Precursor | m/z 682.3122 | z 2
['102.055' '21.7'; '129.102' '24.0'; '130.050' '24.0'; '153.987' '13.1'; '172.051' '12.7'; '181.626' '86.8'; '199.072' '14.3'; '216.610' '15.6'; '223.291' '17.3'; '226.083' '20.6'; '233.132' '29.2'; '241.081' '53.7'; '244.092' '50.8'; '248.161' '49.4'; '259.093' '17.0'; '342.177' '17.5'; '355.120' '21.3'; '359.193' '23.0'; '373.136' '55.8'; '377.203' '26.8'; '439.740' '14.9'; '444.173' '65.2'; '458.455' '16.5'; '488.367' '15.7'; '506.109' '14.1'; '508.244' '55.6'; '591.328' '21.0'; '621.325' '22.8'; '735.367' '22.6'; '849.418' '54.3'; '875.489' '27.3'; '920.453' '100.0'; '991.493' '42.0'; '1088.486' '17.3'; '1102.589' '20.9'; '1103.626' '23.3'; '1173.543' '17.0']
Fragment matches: 248.161: y2, 377.203: y3, 508.244: y4, 621.325: y5, 735.367: y6, 849.418: y7, 920.453: y8, 991.493: y9, 130.050: b1, 259.093: b2, 373.136: b3, 444.173: b4, 129.102: y1-H2O, 359.193: y3-H2O, 241.081: b2-H2O, 355.120: b3-H2O, 102.055: a1, 226.083: int. EN-H2O, 244.092: int. EN, 342.177: int. NNI
Interpretation: [Acetyl]-SENAANNIMETK
Match probability: 0.99
Also possible: n/a
Chemical formula: C54H90N16O23S; Error: +1.0 ppm; Matched intensity: 67%; Source protein: Ribose-phosphate pyrophosphokinase 4 (PRS4, Q680A5); Location: 2-13; Measured neutral mass: 1362.610 Da; Order not fixed by the main ion series: T11-K12

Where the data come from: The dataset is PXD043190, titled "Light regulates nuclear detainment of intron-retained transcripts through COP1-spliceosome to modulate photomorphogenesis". The biological source of the sample is Arabidopsis thaliana. Experimental condition: genotype: DCS1 overexpression (YFP tag); treatment: immunoprecipitation bait DCS1 (YFP tag). Digestion was done with trypsin. The instrument in this experiment was Orbitrap Fusion; ions were fragmented by HCD.